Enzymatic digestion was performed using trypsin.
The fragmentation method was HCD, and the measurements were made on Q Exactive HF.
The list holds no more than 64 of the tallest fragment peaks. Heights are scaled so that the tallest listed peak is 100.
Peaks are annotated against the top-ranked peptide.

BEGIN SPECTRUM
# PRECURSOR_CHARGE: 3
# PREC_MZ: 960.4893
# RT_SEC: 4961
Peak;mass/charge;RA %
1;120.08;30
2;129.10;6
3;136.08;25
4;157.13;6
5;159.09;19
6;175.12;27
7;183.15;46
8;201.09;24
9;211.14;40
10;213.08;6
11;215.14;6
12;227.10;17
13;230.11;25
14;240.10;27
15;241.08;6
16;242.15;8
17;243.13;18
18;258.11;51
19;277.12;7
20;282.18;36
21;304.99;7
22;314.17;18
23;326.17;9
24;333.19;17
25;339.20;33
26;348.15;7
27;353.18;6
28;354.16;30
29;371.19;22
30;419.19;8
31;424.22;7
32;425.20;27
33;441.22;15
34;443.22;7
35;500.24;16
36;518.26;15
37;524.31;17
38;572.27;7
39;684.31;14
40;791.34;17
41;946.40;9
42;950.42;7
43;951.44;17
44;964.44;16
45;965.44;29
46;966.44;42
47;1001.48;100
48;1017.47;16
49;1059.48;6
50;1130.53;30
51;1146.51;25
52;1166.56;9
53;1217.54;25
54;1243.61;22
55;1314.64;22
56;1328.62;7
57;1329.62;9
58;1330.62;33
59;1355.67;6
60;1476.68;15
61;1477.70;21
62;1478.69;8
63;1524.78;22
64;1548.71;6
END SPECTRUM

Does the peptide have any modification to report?
No, nothing to report.

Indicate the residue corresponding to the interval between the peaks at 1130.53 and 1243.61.
That is a gap of 113.08, so it matches leucine or isoleucine (L/I) (residue mass 113.08).

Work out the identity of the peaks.
m/z 175.12: y1
m/z 791.34: y6
m/z 1001.48: y8
m/z 1130.53: y9
m/z 1243.61: y10
m/z 1314.64: y11
m/z 1524.78: y13
m/z 277.12: b2
m/z 348.15: b3
m/z 419.19: b4
m/z 518.26: b5
m/z 1017.47: b9
m/z 1355.67: b12
m/z 500.24: b5-H2O
m/z 242.15: internal-AAV
m/z 282.18: internal-PLA
m/z 314.17: internal-ALE
m/z 339.20: internal-PLQ
m/z 353.18: internal-LQE-H2O
m/z 371.19: internal-LQE
m/z 524.31: internal-PLALE
m/z 120.08: immonium F

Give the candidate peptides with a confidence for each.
{"EFAAVLQEEPLQPLALEPLTEEEQR": "almost certain"}

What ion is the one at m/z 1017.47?
The peak at m/z 1017.47 is assigned to b9, which represents the first 9 residues (EFAAVLQEE), charge 1+.

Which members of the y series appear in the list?
y1, y6, y8, y9, y10, y11 and y13.